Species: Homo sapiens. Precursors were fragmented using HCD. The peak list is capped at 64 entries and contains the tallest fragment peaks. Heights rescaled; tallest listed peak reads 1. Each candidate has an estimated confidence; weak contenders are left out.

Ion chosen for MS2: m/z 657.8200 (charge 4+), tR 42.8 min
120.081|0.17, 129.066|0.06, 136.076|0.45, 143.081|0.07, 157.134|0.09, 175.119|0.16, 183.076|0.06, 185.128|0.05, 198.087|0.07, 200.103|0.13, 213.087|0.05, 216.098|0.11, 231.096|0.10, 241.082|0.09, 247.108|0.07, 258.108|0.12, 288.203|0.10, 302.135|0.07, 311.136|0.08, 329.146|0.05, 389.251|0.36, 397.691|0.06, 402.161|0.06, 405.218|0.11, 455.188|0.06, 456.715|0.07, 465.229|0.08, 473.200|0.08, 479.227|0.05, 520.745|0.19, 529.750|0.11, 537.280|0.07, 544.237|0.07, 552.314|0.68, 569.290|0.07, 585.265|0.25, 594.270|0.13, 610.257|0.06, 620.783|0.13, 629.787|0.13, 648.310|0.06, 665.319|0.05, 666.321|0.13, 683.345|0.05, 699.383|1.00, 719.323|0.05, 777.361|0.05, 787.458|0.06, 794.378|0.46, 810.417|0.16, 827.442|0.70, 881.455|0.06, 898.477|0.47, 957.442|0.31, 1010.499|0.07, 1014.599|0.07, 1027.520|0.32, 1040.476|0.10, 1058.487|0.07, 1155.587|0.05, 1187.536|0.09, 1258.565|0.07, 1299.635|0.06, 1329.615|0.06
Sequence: ALNHTEQYTEAAGSQEAQFYTLR
Probability: 90%
Elemental formula: C114H170N32O40
Theoretical neutral mass: 2627.2252 Da
Precursor error: +9.8 ppm
Cleavages seen: 19 of 22
Species: Homo sapiens
Stretches of unproven order: A1-L2, H4-T5, G13-S14
Assignments:
120.08: F immonium
129.07: internal-AG
136.08: Y immonium
143.08: internal-AA
157.13: a2
175.12: y1
185.13: b2
198.09: internal-SQ-H2O
200.10: internal-AQ
213.09: internal-TE-H2O
216.10: internal-SQ
231.10: internal-TE
258.11: internal-EQ
288.20: y2
302.14: internal-TEA
311.14: internal-QEA-H2O
329.15: internal-QEA
389.25: y3
397.69: b7²⁺
402.16: internal-GSQE
405.22: y6-H2O²⁺
479.23: b8²⁺
520.75: b9-H2O²⁺
529.75: b9²⁺
537.28: b5
552.31: y4
569.29: y9-H2O²⁺
585.27: b10-H2O²⁺
594.27: b10²⁺
620.78: b11-H2O²⁺
629.79: b11²⁺
648.31: b6-H2O
666.32: b6
699.38: y5
777.36: y20³⁺
794.38: b7
810.42: y6-NH3
827.44: y6
881.46: y7-NH3
898.48: y7
957.44: b8
1010.50: y8-NH3
1027.52: y8
1040.48: b9-H2O
1058.49: b9
1155.59: y9
1187.54: b10
1258.57: b11
1299.64: y11
1329.62: b12